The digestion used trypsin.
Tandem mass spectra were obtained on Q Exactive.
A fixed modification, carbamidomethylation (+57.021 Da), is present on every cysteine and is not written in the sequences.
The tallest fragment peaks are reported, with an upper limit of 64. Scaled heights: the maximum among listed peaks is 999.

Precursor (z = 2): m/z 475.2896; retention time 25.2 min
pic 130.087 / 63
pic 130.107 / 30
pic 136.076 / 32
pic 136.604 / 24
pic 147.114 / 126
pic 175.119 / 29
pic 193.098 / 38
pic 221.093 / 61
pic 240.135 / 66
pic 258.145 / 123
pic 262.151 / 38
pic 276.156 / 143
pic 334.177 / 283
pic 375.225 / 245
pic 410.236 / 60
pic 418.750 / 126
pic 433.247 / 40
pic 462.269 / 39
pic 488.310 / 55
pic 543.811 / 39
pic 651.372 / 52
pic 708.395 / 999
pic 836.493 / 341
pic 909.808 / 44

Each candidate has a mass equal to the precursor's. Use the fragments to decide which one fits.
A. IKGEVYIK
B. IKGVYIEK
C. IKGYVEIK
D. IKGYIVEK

Selected: D, IKGYIVEK. Counting the matched b and y ions gives 5 for A, 6 for B, 7 for C and 9 for D.

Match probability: 0.95
Annotation: 708.40 is y6+, 836.49 is y7+, 334.18 is internal GYI, 375.23 is y3+, 276.16 is y2+, 418.75 is y7++, 147.11 is y1+, 258.15 is y2-H2O+, 130.09 is y1-NH3+, 221.09 is internal GY, 410.24 is y7-NH3++, 488.31 is y4+, 651.37 is y5+, 433.25 is internal GYIV, 462.27 is b4+, 193.10 is internal GY-CO, 136.08 is immonium Y